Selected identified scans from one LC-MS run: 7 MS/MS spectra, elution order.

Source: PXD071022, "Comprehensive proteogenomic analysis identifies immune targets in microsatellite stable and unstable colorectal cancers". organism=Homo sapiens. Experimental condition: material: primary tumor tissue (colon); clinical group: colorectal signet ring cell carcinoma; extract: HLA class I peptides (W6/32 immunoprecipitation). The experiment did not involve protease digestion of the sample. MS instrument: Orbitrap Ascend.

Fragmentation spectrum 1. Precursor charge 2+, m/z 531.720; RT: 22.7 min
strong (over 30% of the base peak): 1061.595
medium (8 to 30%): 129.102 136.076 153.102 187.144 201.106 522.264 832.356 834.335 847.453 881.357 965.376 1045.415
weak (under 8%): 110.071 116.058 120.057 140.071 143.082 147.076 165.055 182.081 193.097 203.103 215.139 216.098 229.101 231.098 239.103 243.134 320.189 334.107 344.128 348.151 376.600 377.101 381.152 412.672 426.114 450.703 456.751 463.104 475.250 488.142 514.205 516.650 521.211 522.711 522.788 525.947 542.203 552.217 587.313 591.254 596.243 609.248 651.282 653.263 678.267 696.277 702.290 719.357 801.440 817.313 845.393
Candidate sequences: {"PMDQHSQGY": 0.99}
Formula: C44H63N13O16S
Order not fixed by the main ion series: none
Identified fragments: 110.07 (H immonium); 136.08 (Y immonium); 182.08 (y1); 201.11 (a2); 229.10 (b2); 239.10 (y2); 344.13 (b3); 381.15 (internal DQH); 412.67 (b7 2+); 522.71 (prec-H2O 2+); 591.25 (y5); 609.25 (b5); 678.27 (b6-H2O); 696.28 (b6); 702.29 (y6-NH3); 817.31 (y7-NH3); 834.34 (y7); 881.36 (b8); 965.38 (y8)
Looks chimeric with: SMDAHPSRY [z=2] - 334.11 (b3); 522.26 (y4); 542.20 (b5); 845.39 (y7)

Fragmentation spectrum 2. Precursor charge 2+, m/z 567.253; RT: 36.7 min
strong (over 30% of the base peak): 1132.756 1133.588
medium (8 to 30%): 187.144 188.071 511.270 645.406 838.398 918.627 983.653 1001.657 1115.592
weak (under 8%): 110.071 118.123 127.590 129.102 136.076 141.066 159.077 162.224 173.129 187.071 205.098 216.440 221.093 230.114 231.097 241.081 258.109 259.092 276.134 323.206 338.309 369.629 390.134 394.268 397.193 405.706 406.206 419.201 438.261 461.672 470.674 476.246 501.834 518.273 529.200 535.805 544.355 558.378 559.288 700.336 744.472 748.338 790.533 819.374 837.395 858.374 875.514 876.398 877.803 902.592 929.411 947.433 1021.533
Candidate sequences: {"GEAGAGRGSDAW": 0.90}
Formula: C46H68N16O18
Organism: Homo sapiens
Order not fixed by the main ion series: G1-E2, G6-D10
Identified fragments: 159.08 (a2); 187.07 (b2); 205.10 (y1); 230.11 (a3); 258.11 (b3); 276.13 (y2); 748.34 (y7); 819.37 (y8); 858.37 (b10); 876.40 (y9); 929.41 (b11); 947.43 (y10)

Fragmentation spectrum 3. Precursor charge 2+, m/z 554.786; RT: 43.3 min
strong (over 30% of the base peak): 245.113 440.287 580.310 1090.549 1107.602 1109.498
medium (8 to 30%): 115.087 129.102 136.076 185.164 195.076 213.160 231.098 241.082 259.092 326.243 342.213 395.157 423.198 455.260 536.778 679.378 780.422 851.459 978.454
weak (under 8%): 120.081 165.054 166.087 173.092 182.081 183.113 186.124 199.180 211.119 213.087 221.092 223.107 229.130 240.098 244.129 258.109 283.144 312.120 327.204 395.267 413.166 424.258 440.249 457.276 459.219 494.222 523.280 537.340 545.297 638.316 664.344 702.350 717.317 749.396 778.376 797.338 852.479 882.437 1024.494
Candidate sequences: {"QEATVGKATGF": 0.99}
Formula: C48H77N13O17
Organism: Homo sapiens
Order not fixed by the main ion series: Q1-E2, K7-T9
Identified fragments: 120.08 (F immonium); 166.09 (y1); 223.11 (y2); 240.10 (b2-H2O); 241.08 (b2-NH3); 258.11 (b2); 312.12 (b3-NH3); 413.17 (b4-NH3); 523.28 (y5); 580.31 (y6); 679.38 (y7); 780.42 (y8); 851.46 (y9)

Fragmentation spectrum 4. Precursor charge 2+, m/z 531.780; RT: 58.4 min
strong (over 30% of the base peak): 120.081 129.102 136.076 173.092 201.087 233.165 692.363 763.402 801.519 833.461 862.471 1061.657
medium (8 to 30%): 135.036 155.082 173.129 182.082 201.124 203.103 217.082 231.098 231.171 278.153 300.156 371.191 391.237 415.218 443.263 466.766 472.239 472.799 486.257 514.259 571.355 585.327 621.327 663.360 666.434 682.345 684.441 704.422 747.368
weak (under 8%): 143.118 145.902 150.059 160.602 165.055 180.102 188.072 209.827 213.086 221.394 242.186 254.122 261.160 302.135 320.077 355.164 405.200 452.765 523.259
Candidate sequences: {"AEVAATEIKM": 0.99}
Formula: C45H79N11O16S
Organism: Homo sapiens
Order not fixed by the main ion series: A1-E2, T6-E7
Identified fragments: 150.06 (y1); 173.09 (a2); 201.09 (b2); 278.15 (y2); 300.16 (b3); 302.14 (internal ATE); 371.19 (b4); 391.24 (y3); 415.22 (internal ATEI); 621.33 (y5); 692.36 (y6); 763.40 (y7); 862.47 (y8)

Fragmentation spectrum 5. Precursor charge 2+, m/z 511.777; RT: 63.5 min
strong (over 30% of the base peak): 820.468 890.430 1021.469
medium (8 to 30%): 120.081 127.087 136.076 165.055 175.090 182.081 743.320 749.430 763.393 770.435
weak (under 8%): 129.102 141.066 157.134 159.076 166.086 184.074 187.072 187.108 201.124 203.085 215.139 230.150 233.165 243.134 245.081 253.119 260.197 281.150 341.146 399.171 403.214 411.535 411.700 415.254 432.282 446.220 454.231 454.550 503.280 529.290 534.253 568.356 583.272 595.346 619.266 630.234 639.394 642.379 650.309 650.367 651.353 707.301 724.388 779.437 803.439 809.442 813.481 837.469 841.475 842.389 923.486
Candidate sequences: {"AMAVRIQAY": 0.99}
Formula: C45H75N13O12S
Organism: Homo sapiens
Order not fixed by the main ion series: A1-M2
Identified fragments: 136.08 (Y immonium); 175.09 (a2); 182.08 (y1); 203.09 (b2); 253.12 (y2); 529.29 (b5); 642.38 (b6); 650.37 (y5); 749.43 (y6); 770.44 (b7); 803.44 (y7-NH3); 813.48 (a8); 820.47 (y7); 841.48 (b8)

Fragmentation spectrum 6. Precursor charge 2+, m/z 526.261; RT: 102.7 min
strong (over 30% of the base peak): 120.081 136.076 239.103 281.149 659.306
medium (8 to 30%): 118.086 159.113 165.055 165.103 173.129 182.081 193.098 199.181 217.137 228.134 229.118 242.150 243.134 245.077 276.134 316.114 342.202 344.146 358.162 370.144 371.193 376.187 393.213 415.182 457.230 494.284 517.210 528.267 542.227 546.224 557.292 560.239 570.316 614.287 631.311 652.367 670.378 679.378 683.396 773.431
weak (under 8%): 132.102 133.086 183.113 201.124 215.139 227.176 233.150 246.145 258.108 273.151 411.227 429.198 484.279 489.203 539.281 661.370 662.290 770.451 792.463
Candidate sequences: {"MLDEAVFQV": 0.99}
Formula: C47H74N10O15S
Organism: Homo sapiens
Order not fixed by the main ion series: M1-E4
Identified fragments: 118.09 (y1); 120.08 (F immonium); 217.14 (a2); 228.13 (y2-H2O); 229.12 (y2-NH3); 246.15 (y2); 316.11 (internal DEA); 358.16 (internal LDE); 376.19 (y3-NH3); 393.21 (y3); 415.18 (internal DEAV); 429.20 (internal LDEA); 489.20 (b4); 542.23 (b5-H2O); 560.24 (b5); 631.31 (a6); 659.31 (b6)

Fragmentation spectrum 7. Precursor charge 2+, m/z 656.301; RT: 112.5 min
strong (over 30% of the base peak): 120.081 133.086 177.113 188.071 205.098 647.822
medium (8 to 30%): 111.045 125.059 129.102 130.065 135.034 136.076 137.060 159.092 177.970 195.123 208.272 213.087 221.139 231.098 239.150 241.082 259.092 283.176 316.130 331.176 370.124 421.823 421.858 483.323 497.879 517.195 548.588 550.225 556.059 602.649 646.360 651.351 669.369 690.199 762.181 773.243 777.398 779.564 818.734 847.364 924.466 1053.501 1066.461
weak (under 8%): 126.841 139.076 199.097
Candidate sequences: {"EEEFMKALEW": 0.99}
Formula: C60H86N12O19S
Organism: Homo sapiens
Order not fixed by the main ion series: K6-E9
Identified fragments: 120.08 (F immonium); 159.09 (W immonium); 205.10 (y1); 231.10 (a2); 241.08 (b2-H2O); 259.09 (b2); 316.13 (y2-H2O); 370.12 (b3-H2O); 517.20 (b4-H2O); 646.36 (y5); 777.40 (y6); 847.36 (b7-H2O); 924.47 (y7); 1053.50 (y8)